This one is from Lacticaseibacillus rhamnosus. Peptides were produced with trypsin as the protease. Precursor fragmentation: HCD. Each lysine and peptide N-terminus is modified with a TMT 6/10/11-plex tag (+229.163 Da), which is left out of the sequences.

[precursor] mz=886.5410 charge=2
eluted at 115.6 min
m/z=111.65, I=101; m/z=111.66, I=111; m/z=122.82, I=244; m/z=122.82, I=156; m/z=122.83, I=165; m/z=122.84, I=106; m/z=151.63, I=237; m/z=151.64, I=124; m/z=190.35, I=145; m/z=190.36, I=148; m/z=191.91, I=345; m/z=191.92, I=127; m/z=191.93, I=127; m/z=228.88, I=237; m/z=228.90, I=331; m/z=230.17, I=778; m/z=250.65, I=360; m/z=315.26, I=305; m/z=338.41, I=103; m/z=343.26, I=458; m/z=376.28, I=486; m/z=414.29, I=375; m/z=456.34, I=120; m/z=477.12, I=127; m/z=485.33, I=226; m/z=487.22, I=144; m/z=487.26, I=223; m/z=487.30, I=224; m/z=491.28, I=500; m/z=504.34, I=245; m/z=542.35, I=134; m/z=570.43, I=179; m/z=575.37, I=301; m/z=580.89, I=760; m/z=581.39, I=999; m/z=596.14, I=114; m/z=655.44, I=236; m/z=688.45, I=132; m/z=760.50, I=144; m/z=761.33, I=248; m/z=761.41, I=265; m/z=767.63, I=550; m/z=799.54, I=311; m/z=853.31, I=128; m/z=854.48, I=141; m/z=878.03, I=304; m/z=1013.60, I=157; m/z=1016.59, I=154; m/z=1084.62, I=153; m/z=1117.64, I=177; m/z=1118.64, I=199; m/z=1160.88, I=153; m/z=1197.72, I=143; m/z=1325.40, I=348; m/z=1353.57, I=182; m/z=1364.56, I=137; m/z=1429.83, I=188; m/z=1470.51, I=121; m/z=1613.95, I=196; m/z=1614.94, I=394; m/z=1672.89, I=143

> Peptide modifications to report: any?
None.

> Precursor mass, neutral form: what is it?
Mass (neutral) 1771.067 Da, computed as (m/z − 1.00728) × 2.

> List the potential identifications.
LAAGLTQEALAQK, secure

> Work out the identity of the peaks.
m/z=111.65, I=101 unassigned; m/z=111.66, I=111 unassigned; m/z=122.82, I=244 unassigned; m/z=122.82, I=156 unassigned; m/z=122.83, I=165 unassigned; m/z=122.84, I=106 unassigned; m/z=151.63, I=237 unassigned; m/z=151.64, I=124 unassigned; m/z=190.35, I=145 unassigned; m/z=190.36, I=148 unassigned; m/z=191.91, I=345 unassigned; m/z=191.92, I=127 unassigned; m/z=191.93, I=127 unassigned; m/z=228.88, I=237 unassigned; m/z=228.90, I=331 unassigned; m/z=230.17, I=778 whole tag; m/z=250.65, I=360 unassigned; m/z=315.26, I=305 a_1; m/z=338.41, I=103 unassigned; m/z=343.26, I=458 b_1; m/z=376.28, I=486 y_1; m/z=414.29, I=375 b_2; m/z=456.34, I=120 unassigned; m/z=477.12, I=127 unassigned; m/z=485.33, I=226 b_3; m/z=487.22, I=144 unassigned; m/z=487.26, I=223 unassigned; m/z=487.30, I=224 unassigned; m/z=491.28, I=500 unassigned; m/z=504.34, I=245 y_2; m/z=542.35, I=134 b_4; m/z=570.43, I=179 unassigned; m/z=575.37, I=301 y_3; m/z=580.89, I=760 unassigned; m/z=581.39, I=999 unassigned; m/z=596.14, I=114 unassigned; m/z=655.44, I=236 b_5; m/z=688.45, I=132 y_4; m/z=760.50, I=144 unassigned; m/z=761.33, I=248 unassigned; m/z=761.41, I=265 unassigned; m/z=767.63, I=550 unassigned; m/z=799.54, I=311 unassigned; m/z=853.31, I=128 unassigned; m/z=854.48, I=141 unassigned; m/z=878.03, I=304 p-17^2; m/z=1013.60, I=157 b_8; m/z=1016.59, I=154 y_7; m/z=1084.62, I=153 b_9; m/z=1117.64, I=177 y_8; m/z=1118.64, I=199 y_8 13C; m/z=1160.88, I=153 unassigned; m/z=1197.72, I=143 b_10; m/z=1325.40, I=348 unassigned; m/z=1353.57, I=182 unassigned; m/z=1364.56, I=137 unassigned; m/z=1429.83, I=188 y_12; m/z=1470.51, I=121 unassigned; m/z=1613.95, I=196 unassigned; m/z=1614.94, I=394 unassigned; m/z=1672.89, I=143 unassigned

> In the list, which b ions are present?
b1, b2, b3, b4, b5, b8, b9 and b10.

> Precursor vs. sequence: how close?
The m/z should be 886.5377 in theory, so the error is +3.7 ppm.

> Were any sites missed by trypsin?
Zero missed sites.

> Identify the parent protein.
Transcriptional regulator (CYJ91_13895, A0AAP8IYT9), residues 12 to 24; the same sequence is also encoded elsewhere (other genes: 2).